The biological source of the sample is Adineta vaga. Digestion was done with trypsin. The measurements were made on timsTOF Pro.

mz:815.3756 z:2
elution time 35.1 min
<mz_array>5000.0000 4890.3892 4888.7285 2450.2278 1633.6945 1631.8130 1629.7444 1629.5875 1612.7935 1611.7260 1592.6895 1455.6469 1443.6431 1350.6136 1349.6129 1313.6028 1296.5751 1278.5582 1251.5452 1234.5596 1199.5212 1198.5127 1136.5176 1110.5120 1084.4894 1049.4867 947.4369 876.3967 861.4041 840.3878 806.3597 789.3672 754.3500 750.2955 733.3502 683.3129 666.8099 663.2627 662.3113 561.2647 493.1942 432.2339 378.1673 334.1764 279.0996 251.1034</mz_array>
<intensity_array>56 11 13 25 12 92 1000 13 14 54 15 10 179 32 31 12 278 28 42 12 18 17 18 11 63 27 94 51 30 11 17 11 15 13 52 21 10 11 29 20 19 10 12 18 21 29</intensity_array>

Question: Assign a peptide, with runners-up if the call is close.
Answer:
1. SVFPDHASNNEWAR (very high)

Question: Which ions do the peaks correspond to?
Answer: parent at 1629.7444, y11 at 1296.5751, y12 at 1443.6431, y8 at 947.4369, y9 at 1084.4894, y7 at 876.3967, y11-H2O at 1278.5582, b6 at 683.3129, b3 at 334.1764, y10 at 1199.5212, parent-H2O^2 at 806.3597, b11 at 1198.5127, b7 at 754.3500, y6 at 789.3672, b13 at 1455.6469, y3 at 432.2339

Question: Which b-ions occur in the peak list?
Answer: b3, b6, b7, b11 and b13.

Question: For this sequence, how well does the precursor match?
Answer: The theoretical m/z is 815.3739, which gives an error of +2.1 ppm.

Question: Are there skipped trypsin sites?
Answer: Missed sites: 0.

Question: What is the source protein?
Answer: PCI domain-containing protein (EDS130_LOCUS6333, A0A813V126, Adineta ricciae), residues 249 to 262 (other genes whose proteins hold it: 7).